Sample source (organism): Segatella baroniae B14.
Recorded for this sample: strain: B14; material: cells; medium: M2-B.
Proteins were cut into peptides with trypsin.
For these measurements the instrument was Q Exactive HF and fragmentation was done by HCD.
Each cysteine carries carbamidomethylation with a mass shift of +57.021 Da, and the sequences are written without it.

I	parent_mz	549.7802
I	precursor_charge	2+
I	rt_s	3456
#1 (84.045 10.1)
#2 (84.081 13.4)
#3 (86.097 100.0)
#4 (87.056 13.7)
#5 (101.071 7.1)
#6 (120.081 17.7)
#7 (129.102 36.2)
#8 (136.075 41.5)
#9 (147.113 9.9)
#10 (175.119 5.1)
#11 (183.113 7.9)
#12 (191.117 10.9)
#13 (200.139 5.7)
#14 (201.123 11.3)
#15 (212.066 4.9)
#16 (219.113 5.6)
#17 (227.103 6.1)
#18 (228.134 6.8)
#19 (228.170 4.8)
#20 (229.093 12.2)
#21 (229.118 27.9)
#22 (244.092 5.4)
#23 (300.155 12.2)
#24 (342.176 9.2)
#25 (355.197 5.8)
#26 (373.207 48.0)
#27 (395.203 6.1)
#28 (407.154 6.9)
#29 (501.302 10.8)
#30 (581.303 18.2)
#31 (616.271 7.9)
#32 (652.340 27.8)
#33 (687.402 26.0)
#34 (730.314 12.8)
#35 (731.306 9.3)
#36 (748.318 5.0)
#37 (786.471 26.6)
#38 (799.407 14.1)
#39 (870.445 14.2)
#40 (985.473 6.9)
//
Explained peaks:
175.119 → y1 +R
395.203 → y3 +GY
581.303 → y5 +SV
652.340 → y6 +A
799.407 → y7 +F
870.445 → y8 +A
985.473 → y9 +D
229.118 → b2 +LD
300.155 → b3 +A
201.123 → a2
191.117 → internal-AF-CO
219.113 → internal-AF
86.097 → immonium L/I
120.081 → immonium F
136.075 → immonium Y
Peptide call: LDAFASVGYR (very strong)
Chemical formula: C50H75N13O15
Calculated monoisotopic mass: 1097.5506 Da
Precursor error: -4.3 ppm
Intensity explained: 51%
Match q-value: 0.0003
Precursor neutral mass: 1097.546 Da
Order not shown by the fragments: S6-V7, G8-Y9
Looks chimeric with: QDYLNNIVSVKPEK [z=3] - y1 147.113, b2 244.092, y3 373.207, b3 407.154, y4 501.302, y6 687.402, y7 786.471